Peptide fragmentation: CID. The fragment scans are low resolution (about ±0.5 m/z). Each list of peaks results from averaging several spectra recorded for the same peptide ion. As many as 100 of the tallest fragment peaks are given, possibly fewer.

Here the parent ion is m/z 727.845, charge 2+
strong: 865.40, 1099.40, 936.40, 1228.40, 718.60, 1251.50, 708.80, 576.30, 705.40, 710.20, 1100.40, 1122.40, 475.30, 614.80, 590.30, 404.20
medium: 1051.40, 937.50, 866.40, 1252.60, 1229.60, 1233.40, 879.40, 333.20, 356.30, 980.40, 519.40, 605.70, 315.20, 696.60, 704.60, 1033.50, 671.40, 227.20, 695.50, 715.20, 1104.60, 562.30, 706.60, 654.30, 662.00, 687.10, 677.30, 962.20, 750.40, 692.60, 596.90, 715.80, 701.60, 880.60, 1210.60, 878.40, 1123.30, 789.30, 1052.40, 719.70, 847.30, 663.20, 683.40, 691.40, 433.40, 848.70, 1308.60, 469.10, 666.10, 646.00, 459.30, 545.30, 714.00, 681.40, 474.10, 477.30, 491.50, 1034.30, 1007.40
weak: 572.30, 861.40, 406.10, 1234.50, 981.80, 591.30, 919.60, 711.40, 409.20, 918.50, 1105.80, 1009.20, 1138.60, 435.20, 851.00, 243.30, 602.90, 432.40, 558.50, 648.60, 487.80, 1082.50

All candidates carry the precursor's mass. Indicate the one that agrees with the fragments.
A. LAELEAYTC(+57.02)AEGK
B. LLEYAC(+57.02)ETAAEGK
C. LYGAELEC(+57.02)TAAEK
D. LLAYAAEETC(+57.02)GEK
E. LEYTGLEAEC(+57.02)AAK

LLEYAC(+57.02)ETAAEGK, candidate B. Matches among the b and y ions: 7 for A, 24 for B, 5 for C, 10 for D and 5 for E.

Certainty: 99%
Assignments:
333.20 → y(3)
404.20 → y(4)
475.30 → y(5)
576.30 → y(6)
705.40 → y(7)
865.40 → y(8)
936.40 → y(9)
1099.40 → y(10)
1228.40 → y(11)
614.80 → y(11)++
671.40 → y(12)++
227.20 → b(2)
356.30 → b(3)
519.40 → b(4)
590.30 → b(5)
750.40 → b(6)
879.40 → b(7)
980.40 → b(8)
1051.40 → b(9)
1122.40 → b(10)
1251.50 → b(11)
1308.60 → b(12)
315.20 → y(3)-H2O
847.30 → y(8)-H2O
1082.50 → y(10)-NH3
605.70 → y(11)-H2O++
572.30 → b(5)-H2O
861.40 → b(7)-H2O
1033.50 → b(9)-H2O
562.30 → a(5)
718.60 → precursor-H2O++
591.30 → b(5) M+1
706.60 → y(7) M+1
866.40 → y(8) M+1
880.60 → b(7) M+1
937.50 → y(9) M+1
1034.30 → b(9)-H2O M+1
1052.40 → b(9) M+1
1100.40 → y(10) M+1
1123.30 → b(10) M+1
1229.60 → y(11) M+1
1252.60 → b(11) M+1